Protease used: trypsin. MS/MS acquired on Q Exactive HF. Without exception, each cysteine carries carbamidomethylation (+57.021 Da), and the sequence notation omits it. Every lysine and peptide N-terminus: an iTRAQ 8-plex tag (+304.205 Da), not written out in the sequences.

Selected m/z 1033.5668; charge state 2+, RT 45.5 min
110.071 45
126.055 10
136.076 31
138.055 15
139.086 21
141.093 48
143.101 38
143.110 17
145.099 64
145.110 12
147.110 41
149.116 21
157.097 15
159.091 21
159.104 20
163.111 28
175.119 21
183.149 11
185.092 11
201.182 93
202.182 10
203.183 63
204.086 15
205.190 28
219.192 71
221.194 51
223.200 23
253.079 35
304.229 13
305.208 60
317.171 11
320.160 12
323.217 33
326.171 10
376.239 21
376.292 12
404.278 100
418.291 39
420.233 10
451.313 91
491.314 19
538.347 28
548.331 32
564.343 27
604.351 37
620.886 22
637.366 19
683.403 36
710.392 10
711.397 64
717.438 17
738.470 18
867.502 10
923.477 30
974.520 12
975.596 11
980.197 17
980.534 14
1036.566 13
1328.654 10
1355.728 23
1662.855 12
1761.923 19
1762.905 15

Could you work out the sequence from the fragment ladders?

Precursor (2+) at m/z 1033.5668: neutral mass 2065.119 Da.

Starting from water plus a proton (19.018), the y series reads from the C-terminus:
y1 451.313: +432.295 = K(+304.21)
y2 538.347: +87.034 = S
y4 738.470: +200.123 = a gap consistent with L/I + S, or T + V
y5 867.502: +129.032 = E
y 1355.728: +488.226 = an unread stretch
y 1662.855: +307.127 = an unread stretch
Delta (MH+ - last y): 403.27 = V with the terminal +304.21

b ions read from the N-terminal end; the starting point is a proton (1.007):
b1 404.278: +403.271 = V with the terminal +304.21
b2 491.314: +87.036 = S
b3 548.331: +57.017 = G
b4 711.397: +163.066 = Y
b6 923.477: +212.080 = a gap consistent with D + P
b7 1036.566: +113.089 = L/I
b9 1328.654: +292.088 = a gap consistent with E + Y

Joining the ladders at b 1036.566 and y 867.502: 163.07 = Y

Sequence with mass gaps: VSGY{212.080}LYE{200.123}SK. L is written for L/I.

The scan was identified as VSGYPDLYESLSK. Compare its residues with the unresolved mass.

PD accounts for the 212.080 gap (calc. 212.080).
SL accounts for the 200.123 gap (calc. 200.116).
Calculated mass 2065.119 Da; observed 2065.119 Da.

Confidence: very strong
Assigned peaks: b1 at 404.278, y1 at 451.313, b4 at 711.397, a4 at 683.403, b3 at 548.331, Imm-Y at 136.076, b6 at 923.477, y2 at 538.347, y9 at 1355.728, b2 at 491.314, y4 at 738.470, b7 at 1036.566, y12 at 1662.855, a1 at 376.292, y5 at 867.502, internal PDL at 326.171, b9 at 1328.654